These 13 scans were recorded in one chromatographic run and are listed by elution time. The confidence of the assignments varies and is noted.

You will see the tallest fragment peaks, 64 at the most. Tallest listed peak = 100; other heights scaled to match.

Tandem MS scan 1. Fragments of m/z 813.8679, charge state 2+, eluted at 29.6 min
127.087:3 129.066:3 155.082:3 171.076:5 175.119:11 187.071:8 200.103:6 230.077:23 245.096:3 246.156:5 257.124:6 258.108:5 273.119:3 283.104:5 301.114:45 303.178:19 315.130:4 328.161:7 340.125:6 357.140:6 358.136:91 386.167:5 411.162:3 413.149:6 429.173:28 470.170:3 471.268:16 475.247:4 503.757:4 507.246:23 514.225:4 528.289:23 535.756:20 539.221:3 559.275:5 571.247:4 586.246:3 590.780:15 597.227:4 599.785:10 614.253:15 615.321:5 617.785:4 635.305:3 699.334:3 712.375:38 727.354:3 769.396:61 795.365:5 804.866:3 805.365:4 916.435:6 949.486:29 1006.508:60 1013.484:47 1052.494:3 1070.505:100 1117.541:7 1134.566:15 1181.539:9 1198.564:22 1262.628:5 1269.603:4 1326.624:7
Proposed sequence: [Carbamyl]-GEAGAQGPM[Oxidation]GPSGPAGAR (65%)
Precursor neutral mass: 1625.721 Da
Peak labels: 127.087 internal GP-CO, 129.066 internal AG, 155.082 internal GP, 175.119 y1, 200.103 internal AQ, 230.077 b2, 245.096 internal PM[Oxidation], 246.156 y2, 257.124 internal GAQ, 258.108 internal EAG, 273.119 a3, 283.104 b3-H2O, 301.114 b3, 303.178 y3, 328.161 internal AGAQ, 340.125 b4-H2O, 358.136 b4, 411.162 b5-H2O, 429.173 b5, 471.268 y5, 475.247 y11-CH4SO++, 503.757 y12-CH4SO++, 507.246 y11++, 528.289 y6, 535.756 y12++, 539.221 b6-H2O, 590.780 y13-H2O++, 597.227 b7-NH3, 599.785 y13++, 614.253 b7, 615.321 y7, 635.305 y14++, 699.334 y16++, 712.375 y8, 769.396 y9, 804.866 parent-H2O++, 805.365 parent-H2O++ iso1, 916.435 y10, 949.486 y11-CH4SO, 1006.508 y12-CH4SO, 1013.484 y11, 1052.494 y12-H2O, 1070.505 y12, 1134.566 y13-CH4SO, 1181.539 y13-NH3, 1198.564 y13, 1262.628 y15-CH4SO, 1269.603 y14, 1326.624 y15

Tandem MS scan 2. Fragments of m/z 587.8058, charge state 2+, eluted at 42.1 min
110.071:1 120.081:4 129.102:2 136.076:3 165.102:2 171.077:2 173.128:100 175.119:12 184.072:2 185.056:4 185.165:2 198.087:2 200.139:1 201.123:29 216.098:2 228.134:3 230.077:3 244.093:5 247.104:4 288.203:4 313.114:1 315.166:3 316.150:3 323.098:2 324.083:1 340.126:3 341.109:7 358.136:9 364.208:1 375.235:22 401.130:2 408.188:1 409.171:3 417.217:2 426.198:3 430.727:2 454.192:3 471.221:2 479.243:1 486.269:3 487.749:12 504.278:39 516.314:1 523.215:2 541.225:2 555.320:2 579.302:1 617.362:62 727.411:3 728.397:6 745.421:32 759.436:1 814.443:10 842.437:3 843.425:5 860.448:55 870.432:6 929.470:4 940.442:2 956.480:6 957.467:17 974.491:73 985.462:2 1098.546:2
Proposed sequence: SLNN[Deamidated]QIESIR (99%)
Modifications: deamidation on N4
Precursor error: -1.6 ppm
Protein match: Collagen alpha-1(II) chain (COL2A1, P02458)
Precursor neutral mass: 1173.597 Da
Order not shown by the fragments: S1-L2
Peak labels: 173.128 a2, 175.119 y1, 200.139 internal LN-CO, 201.123 b2, 216.098 internal N[Deamidated]Q-CO, 228.134 internal LN, 230.077 internal NN[Deamidated], 244.093 internal N[Deamidated]Q, 288.203 y2, 315.166 b3, 358.136 internal NN[Deamidated]Q, 364.208 y6-H2O++, 375.235 y3, 430.727 y7++, 471.221 internal LNN[Deamidated]Q, 486.269 y4-H2O, 487.749 y8++, 504.278 y4, 541.225 b5-NH3, 617.362 y5, 727.411 y6-H2O, 728.397 y6-NH3, 745.421 y6, 842.437 y7-H2O, 843.425 y7-NH3, 860.448 y7, 956.480 y8-H2O, 957.467 y8-NH3, 974.491 y8

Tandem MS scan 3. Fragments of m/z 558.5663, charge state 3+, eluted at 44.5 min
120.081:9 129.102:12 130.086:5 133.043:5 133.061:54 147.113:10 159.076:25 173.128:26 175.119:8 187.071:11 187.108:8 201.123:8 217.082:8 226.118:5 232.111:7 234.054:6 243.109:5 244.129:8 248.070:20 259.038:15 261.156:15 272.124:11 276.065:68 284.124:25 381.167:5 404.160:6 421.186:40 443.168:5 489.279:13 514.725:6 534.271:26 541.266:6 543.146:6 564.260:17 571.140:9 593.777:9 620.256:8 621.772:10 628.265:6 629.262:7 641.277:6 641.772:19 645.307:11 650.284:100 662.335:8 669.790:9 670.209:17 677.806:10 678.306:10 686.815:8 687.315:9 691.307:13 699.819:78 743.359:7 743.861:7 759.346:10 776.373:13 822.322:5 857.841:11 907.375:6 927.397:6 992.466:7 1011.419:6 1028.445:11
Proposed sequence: DC[Carbamidomethyl]VGDVTENQIC[Carbamidomethyl]NK plus a sodium ion in place of a proton (+21.982 Da), site not determined (90%)
Protein match: Thrombospondin-1 (THBS1, P07996)
Precursor neutral mass: 1672.677 Da
Peak labels: 129.102 y1-H2O, 130.086 y1-NH3, 133.043 Imm-C(cam), 147.113 y1, 173.128 internal VT-CO, 201.123 internal VT, 243.109 internal NQ, 244.129 y2-NH3, 248.070 a2, 261.156 y2, 272.124 internal VGD, 276.065 b2, 404.160 y3-NH3, 421.186 y3, 514.725 y8++, 534.271 y4, 564.260 y9++, 621.772 y10++, 641.277 y11-H2O++, 641.772 y11-NH3++, 645.307 y5-NH3, 650.284 y11++, 662.335 y5, 691.307 y12-NH3++, 699.819 y12++, 759.346 y6-NH3, 776.373 y6, 927.397 y7, 1011.419 y8-NH3, 1028.445 y8

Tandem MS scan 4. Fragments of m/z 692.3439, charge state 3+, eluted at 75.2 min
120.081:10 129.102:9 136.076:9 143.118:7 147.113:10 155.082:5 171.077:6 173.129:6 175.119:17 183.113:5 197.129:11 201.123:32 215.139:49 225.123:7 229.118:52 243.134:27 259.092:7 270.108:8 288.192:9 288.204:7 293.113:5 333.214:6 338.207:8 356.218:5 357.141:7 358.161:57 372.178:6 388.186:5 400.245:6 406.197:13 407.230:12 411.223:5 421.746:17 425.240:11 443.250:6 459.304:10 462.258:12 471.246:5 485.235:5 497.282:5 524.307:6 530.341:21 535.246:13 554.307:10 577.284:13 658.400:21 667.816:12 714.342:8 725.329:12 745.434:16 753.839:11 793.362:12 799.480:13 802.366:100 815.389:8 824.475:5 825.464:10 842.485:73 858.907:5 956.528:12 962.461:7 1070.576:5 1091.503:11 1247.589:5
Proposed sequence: EILSVDC[Carbamidomethyl]STNNPSQAK[Carbamyl]LR (90%)
Modifications: carbamidomethylation on C7 and carbamylation on K16
Precursor error: -0.7 ppm
Protein match: Clusterin (CLU, P10909)
Precursor neutral mass: 2074.010 Da
Order not shown by the fragments: E1-I2, V5-T9
Peak labels: 175.119 y1, 215.139 a2, 225.123 b2-H2O, 243.134 b2, 288.204 y2, 338.207 b3-H2O, 356.218 b3, 421.746 y7++, 425.240 b4-H2O, 443.250 b4, 459.304 y3, 524.307 b5-H2O, 530.341 y4, 658.400 y5, 745.434 y6, 824.475 y7-H2O, 825.464 y7-NH3, 842.485 y7, 956.528 y8, 1070.576 y9

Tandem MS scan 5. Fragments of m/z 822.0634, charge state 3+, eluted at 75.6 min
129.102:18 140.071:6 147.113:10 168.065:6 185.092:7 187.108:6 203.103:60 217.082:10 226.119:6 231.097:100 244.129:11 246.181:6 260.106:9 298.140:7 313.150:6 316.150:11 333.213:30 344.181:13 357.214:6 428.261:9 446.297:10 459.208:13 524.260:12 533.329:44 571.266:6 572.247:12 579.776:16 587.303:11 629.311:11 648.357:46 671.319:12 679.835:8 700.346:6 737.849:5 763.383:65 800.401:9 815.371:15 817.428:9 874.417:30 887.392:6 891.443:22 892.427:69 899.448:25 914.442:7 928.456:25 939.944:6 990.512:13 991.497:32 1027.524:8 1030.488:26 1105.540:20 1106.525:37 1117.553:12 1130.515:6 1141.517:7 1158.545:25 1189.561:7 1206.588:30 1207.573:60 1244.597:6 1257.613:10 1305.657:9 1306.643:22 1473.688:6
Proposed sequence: TEIDKPSQMQVTDVQ[Deamidated]DN[Deamidated]SISVK (95%)
Modifications: deamidation on Q15 and deamidation on N17
Precursor error: -0.1 ppm
Protein match: Fibronectin (FN1, P02751)
Precursor neutral mass: 2463.168 Da
Order not shown by the fragments: T1-E2, P6-Q8
Peak labels: 129.102 y1-H2O, 147.113 y1, 185.092 internal PS, 187.108 internal SV, 203.103 a2, 217.082 internal TD, 231.097 b2, 244.129 internal DK, 246.181 y2, 260.106 internal QM, 298.140 internal VTD-H2O, 313.150 internal PSQ, 316.150 internal VTD, 333.213 y3, 344.181 b3, 357.214 internal IDK, 446.297 y4, 459.208 b4, 533.329 y5, 571.266 b10-NH3++, 572.247 internal PSQMQ, 579.776 b10++, 587.303 b5, 629.311 b11++, 648.357 y6, 671.319 b12-NH3++, 679.835 b12++, 763.383 y7, 874.417 y8-H2O, 892.427 y8, 899.448 b8, 991.497 y9, 1030.488 b9, 1106.525 y10, 1117.553 y20++, 1141.517 b10-NH3, 1158.545 b10, 1189.561 y11-H2O, 1207.573 y11, 1257.613 b11, 1306.643 y12, 1473.688 b13

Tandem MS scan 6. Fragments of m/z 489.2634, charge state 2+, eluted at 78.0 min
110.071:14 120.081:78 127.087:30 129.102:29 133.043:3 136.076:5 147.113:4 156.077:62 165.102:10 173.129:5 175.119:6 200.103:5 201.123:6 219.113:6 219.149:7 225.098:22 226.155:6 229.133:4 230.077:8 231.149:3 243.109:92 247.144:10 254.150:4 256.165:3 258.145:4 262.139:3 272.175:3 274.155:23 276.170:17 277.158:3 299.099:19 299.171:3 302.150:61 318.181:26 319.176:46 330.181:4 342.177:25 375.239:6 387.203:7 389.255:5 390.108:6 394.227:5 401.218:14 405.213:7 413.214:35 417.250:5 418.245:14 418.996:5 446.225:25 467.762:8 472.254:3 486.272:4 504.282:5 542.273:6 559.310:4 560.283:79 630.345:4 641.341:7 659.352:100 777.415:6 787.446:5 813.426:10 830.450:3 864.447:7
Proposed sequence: ISFAIPSDK (90%)
Modifications: none
Precursor error: -10.9 ppm
Protein match: Serine protease HTRA1 (HTRA1, Q92743)
Precursor neutral mass: 976.512 Da
Order not shown by the fragments: P6-S7
Peak labels: 120.081 Imm-F, 129.102 y1-H2O, 147.113 y1, 173.129 a2, 201.123 b2, 262.139 y2, 330.181 b3-H2O, 401.218 b4-H2O, 446.225 y4, 559.310 y5, 630.345 y6, 777.415 y7, 864.447 y8

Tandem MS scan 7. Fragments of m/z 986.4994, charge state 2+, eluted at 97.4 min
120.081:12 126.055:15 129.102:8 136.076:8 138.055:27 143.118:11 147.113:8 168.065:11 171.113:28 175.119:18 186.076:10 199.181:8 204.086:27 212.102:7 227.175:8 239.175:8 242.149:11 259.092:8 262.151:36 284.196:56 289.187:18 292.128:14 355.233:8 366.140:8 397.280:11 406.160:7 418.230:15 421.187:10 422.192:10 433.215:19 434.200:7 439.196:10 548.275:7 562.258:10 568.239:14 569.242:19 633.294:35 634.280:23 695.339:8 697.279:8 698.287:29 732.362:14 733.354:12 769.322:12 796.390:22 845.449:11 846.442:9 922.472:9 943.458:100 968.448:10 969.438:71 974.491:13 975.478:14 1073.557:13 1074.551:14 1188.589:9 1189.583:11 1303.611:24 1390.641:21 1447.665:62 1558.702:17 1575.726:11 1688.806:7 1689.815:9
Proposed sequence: AVILQGSN[Deamidated]DVELVAEGNSR (98%)
Modifications: deamidation on N8
Precursor error: -3.4 ppm
Protein match: Collagen alpha-2(I) chain (COL1A2, P08123)
Precursor neutral mass: 1970.984 Da
Order not shown by the fragments: A1-V2, G16-N17
Peak labels: 143.118 a2, 171.113 b2, 175.119 y1, 262.151 y2, 284.196 b3, 355.233 internal ILQ, 397.280 b4, 433.215 y4, 562.258 y5, 633.294 y6, 732.362 y7, 845.449 y8, 974.491 y9, 1073.557 y10, 1188.589 y11, 1189.583 y11 iso1, 1303.611 y12, 1390.641 y13, 1447.665 y14, 1558.702 y15-NH3, 1575.726 y15, 1688.806 y16, 1689.815 y16 iso1

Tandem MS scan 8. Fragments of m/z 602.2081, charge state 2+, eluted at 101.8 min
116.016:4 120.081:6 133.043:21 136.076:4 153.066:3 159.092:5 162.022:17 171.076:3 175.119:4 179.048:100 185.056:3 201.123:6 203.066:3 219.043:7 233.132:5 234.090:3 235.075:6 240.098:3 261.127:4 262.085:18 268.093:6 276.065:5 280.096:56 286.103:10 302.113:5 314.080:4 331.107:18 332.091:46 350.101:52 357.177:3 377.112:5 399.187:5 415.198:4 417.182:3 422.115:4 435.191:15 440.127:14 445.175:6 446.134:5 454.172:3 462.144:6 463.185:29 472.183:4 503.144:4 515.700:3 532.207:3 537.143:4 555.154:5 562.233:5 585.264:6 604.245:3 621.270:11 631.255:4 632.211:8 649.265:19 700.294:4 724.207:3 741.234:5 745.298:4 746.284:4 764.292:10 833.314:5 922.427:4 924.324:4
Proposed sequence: DSM[Oxidation]IWDC[Carbamidomethyl]TC[Carbamidomethyl] (99%)
Modifications: oxidation on M3, carbamidomethylation on C7 and carbamidomethylation on C9
Precursor error: -2.1 ppm
Protein match: Fibronectin (FN1, P02751)
Precursor neutral mass: 1202.402 Da
Order not shown by the fragments: D1-S2
Peak labels: 133.043 Imm-C(cam), 159.092 Imm-W, 179.048 y1, 185.056 b2-H2O, 203.066 b2, 233.132 internal M[Oxidation]I-CO, 235.075 internal SM[Oxidation], 261.127 internal M[Oxidation]I, 262.085 y2-H2O, 276.065 internal DC[Carbamidomethyl], 280.096 y2, 286.103 b3-CH4SO, 302.113 internal WD, 332.091 b3-H2O, 350.101 b3, 377.112 internal DC[Carbamidomethyl]T, 399.187 b4-CH4SO, 415.198 internal IWD, 422.115 y3-H2O, 435.191 a4, 440.127 y3, 445.175 b4-H2O, 462.144 internal WDC[Carbamidomethyl], 463.185 b4, 537.143 y4-H2O, 555.154 y4, 562.233 internal M[Oxidation]IWD, 585.264 b5-CH4SO, 621.270 a5, 631.255 b5-H2O, 649.265 b5, 700.294 b6-CH4SO, 741.234 y5, 746.284 b6-H2O, 764.292 b6, 924.324 b7

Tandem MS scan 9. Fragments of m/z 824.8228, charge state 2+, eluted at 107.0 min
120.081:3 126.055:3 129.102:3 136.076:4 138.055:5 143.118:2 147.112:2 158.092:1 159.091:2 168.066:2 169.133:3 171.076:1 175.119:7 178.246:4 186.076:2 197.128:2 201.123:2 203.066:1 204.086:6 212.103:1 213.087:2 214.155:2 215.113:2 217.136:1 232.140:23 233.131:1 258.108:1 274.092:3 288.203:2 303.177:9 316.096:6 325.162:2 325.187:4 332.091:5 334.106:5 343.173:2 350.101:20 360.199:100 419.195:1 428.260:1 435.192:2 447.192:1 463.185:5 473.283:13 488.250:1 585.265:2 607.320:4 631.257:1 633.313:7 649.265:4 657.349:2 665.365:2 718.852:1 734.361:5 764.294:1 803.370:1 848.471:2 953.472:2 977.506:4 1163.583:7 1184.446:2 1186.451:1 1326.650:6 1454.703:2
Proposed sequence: DSM[Oxidation]IWDC[Carbamidomethyl]TC[Trioxidation]IGAGR (85%)
Modifications: oxidation on M3, carbamidomethylation on C7 and trioxidation on C9
Precursor error: -1.0 ppm
Protein match: Fibronectin (FN1, P02751)
Precursor neutral mass: 1647.631 Da
Order not shown by the fragments: D1-S2, C7-C9
Peak labels: 158.092 y1-NH3, 159.091 Imm-W, 175.119 y1, 203.066 b2, 215.113 y2-NH3, 232.140 y2, 303.177 y3, 332.091 b3-H2O, 343.173 y4-NH3, 350.101 b3, 360.199 y4, 435.192 a4, 463.185 b4, 473.283 y5, 585.265 b5-CH4SO, 631.257 b5-H2O, 649.265 b5, 764.294 b6, 1186.451 y10

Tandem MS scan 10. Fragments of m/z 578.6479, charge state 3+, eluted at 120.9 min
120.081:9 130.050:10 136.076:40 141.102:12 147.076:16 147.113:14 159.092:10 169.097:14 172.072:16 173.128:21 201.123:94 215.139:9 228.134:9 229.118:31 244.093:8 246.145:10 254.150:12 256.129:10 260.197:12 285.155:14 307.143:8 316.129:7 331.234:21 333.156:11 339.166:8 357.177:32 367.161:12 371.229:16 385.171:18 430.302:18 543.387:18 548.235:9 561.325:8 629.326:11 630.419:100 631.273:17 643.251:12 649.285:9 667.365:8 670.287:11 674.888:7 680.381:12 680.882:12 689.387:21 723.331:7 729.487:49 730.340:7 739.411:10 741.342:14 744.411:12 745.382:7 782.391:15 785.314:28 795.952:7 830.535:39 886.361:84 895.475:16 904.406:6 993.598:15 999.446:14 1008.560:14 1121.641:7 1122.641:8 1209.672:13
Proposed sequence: N[Deamidated]LQPASEYTVSLVAIK (85%); alternatively NLQ[Deamidated]PASEYTVSLVAIK (10%)
Modifications: deamidation on N1
Precursor error: -1.6 ppm
Protein match: Fibronectin (FN1, P02751)
Precursor neutral mass: 1732.922 Da
Order not shown by the fragments: N1-L2, P4-A5
Peak labels (top candidate): 136.076 Imm-Y, 141.102 internal PA-CO, 147.113 y1, 169.097 internal PA, 201.123 a2, 229.118 b2, 256.129 internal PAS, 260.197 y2, 331.234 y3, 339.166 b3-H2O, 357.177 b3, 371.229 internal SLVA, 385.171 internal PASE, 430.302 y4, 543.387 y5, 548.235 internal PASEY, 630.419 y6, 649.285 internal PASEYT, 680.381 y13-H2O++, 680.882 y13-H2O++ iso1, 689.387 y13++, 723.331 b7-H2O, 729.487 y7, 741.342 b7, 744.411 y14-H2O++, 830.535 y8, 904.406 b8, 993.598 y9, 1122.641 y10, 1209.672 y11

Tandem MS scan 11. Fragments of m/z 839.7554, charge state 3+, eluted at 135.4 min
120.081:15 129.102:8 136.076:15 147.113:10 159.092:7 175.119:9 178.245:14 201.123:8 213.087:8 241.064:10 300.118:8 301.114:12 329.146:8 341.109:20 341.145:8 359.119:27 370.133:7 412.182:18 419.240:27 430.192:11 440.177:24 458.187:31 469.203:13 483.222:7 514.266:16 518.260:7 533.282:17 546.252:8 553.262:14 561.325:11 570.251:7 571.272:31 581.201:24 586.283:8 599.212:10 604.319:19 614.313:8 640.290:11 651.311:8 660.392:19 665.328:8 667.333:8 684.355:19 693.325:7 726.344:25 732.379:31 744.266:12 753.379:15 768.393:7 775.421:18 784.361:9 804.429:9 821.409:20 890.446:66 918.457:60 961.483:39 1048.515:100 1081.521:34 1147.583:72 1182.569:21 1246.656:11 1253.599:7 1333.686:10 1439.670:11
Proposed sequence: ENDVIISIN[Deamidated]GQSVVSAN[Deamidated]DVSDVIK (90%)
Modifications: deamidation on N9 and deamidation on N17
Precursor error: -2.0 ppm
Protein match: Serine protease HTRA1 (HTRA1, Q92743)
Precursor neutral mass: 2516.244 Da
Order not shown by the fragments: E1-D3, S7-Q11, S20-I23
Peak labels: 129.102 y1-H2O, 147.113 y1, 201.123 internal IS, 301.114 internal N[Deamidated]GQ, 329.146 internal NDV, 341.109 b3-H2O, 359.119 b3, 430.192 a4, 440.177 b4-H2O, 458.187 b4, 553.262 b5-H2O, 561.325 y5, 571.272 b5, 660.392 y6, 684.355 b6, 753.379 b7-H2O, 775.421 y7, 890.446 y8, 961.483 y9, 1048.515 y10, 1147.583 y11, 1246.656 y12, 1253.599 b12-H2O, 1333.686 y13

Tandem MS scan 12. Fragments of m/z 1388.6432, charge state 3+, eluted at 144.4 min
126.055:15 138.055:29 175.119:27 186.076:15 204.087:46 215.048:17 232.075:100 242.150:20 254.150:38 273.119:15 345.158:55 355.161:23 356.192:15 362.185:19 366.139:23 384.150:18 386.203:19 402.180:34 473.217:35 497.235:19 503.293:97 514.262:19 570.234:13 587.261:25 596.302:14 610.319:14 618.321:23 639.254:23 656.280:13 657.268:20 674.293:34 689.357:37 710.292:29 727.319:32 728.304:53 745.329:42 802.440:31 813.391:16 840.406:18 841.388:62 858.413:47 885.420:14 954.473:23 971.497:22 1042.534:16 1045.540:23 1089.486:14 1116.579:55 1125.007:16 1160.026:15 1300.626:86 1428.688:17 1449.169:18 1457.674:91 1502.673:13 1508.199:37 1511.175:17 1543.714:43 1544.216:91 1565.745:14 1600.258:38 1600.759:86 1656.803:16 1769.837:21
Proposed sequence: AC[Carbamidomethyl]LQNSAIIATP[Oxidation]EQLQAAYEDGFHQC[Carbamidomethyl]DAGWLADQTVR (30%)
Precursor neutral mass: 4162.908 Da
Peak labels: 175.119 y1, 232.075 b2, 242.150 internal LQ, 273.119 internal NSA, 345.158 b3, 356.192 internal LQN, 386.203 internal NSAI, 402.180 internal C[Carbamidomethyl]LQ, 473.217 b4, 503.293 y4, 570.234 b5-NH3, 587.261 b5, 618.321 y5, 656.280 b6-H2O, 657.268 b6-NH3, 674.293 b6, 689.357 y6, 727.319 b7-H2O, 728.304 b7-NH3, 745.329 b7, 802.440 y7, 840.406 b8-H2O, 841.388 b8-NH3, 858.413 b8, 954.473 b9-NH3, 971.497 b9, 1042.534 b10, 1045.540 y9, 1116.579 y10, 1502.673 y13-NH3, 1511.175 y26++

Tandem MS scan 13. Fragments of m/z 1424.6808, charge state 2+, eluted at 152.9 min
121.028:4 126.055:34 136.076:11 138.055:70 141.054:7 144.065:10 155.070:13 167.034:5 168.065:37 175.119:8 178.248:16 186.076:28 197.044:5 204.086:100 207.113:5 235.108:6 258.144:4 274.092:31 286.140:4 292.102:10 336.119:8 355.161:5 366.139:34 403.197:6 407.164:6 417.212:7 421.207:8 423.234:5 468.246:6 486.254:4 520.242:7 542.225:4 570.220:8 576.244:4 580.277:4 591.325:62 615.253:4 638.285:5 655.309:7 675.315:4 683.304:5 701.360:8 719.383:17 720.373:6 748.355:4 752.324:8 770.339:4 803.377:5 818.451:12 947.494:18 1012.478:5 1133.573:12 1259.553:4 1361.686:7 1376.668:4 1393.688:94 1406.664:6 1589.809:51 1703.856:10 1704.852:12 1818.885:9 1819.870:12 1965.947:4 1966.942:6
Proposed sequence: AYYN[Deamidated]GISLFN[Deamidated]NPVPYWEVQPATFR (55%); alternatively AYYN[Deamidated]GISLFNN[Deamidated]PVPYWEVQPATFR (40%)
Protein match: Biglycan (BGN, P21810)
Precursor neutral mass: 2847.347 Da
Peak labels (top candidate): 136.076 Imm-Y, 175.119 y1, 207.113 a2, 235.108 b2, 258.144 internal GIS, 286.140 internal N[Deamidated]GI, 336.119 internal YN[Deamidated]G, 417.212 internal PATF, 423.234 y3, 542.225 a5, 570.220 b5, 576.244 internal PYWE, 591.325 y5, 655.309 a6, 675.315 internal PYWEV, 683.304 b6, 719.383 y6, 752.324 b7-H2O, 770.339 b7, 803.377 internal PYWEVQ, 818.451 y7, 947.494 y8, 1012.478 b9-H2O, 1133.573 y9, 1259.553 b11, 1376.668 y11-NH3, 1393.688 y11, 1589.809 y13, 1703.856 y14, 1704.852 y14 iso1, 1818.885 y15, 1965.947 y16, 1966.942 y16 iso1

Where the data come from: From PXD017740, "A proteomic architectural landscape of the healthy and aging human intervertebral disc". The origin of the sample is Homo sapiens. Sample details: material: intervertebral disc; extract: 4M guanidine hydrochloride extract, tryptic peptides; fraction: high pH reversed-phase fraction 2. Proteolysis: trypsin. How were the spectra acquired? On Orbitrap Fusion Lumos, using HCD.